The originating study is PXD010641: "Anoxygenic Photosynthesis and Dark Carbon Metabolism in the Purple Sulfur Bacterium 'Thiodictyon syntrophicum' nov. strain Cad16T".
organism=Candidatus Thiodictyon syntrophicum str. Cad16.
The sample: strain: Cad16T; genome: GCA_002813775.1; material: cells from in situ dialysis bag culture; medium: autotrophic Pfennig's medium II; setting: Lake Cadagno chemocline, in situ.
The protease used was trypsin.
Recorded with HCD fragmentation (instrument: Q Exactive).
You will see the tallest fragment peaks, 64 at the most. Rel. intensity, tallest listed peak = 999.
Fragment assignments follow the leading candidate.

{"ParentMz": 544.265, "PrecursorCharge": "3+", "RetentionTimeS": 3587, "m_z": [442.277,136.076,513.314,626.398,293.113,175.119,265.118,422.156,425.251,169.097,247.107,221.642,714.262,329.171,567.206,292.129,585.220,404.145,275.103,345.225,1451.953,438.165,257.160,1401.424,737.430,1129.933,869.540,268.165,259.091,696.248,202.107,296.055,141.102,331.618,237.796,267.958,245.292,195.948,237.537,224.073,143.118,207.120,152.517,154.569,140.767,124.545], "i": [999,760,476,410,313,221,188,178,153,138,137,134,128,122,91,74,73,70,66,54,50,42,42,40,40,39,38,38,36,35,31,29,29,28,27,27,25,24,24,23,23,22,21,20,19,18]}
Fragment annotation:
- y1, 175.119
- y3, 345.225
- y4, 442.277
- y4 2+, 221.642
- y5, 513.314
- y5 2+, 257.160
- y6, 626.398
- b2, 293.113
- b4, 585.220
- b5, 714.262
- y4-NH3, 425.251
- y7-NH3, 737.430
- b2-H2O, 275.103
- b3-H2O, 438.165
- b4-H2O, 567.206
- b5-H2O, 696.248
- a2, 265.118
- int(AP-CO), 141.102
- int(AP), 169.097
- int(EE), 259.091
- int(PAV), 268.165
- int(YQ), 292.129
- int(YEE-H2O), 404.145
- int(YEE), 422.156
- immonium Y, 136.076
Match: EYYEEYQIAPAVR
Probability correct: 0.99
Modifications: none; Molecular formula: C75H107N17O24; Source protein: Sulfurtransferase (THSYN_22520, A0A2K8UCX9); Organism: Candidatus Thiodictyon; Measured neutral mass: 1629.773 Da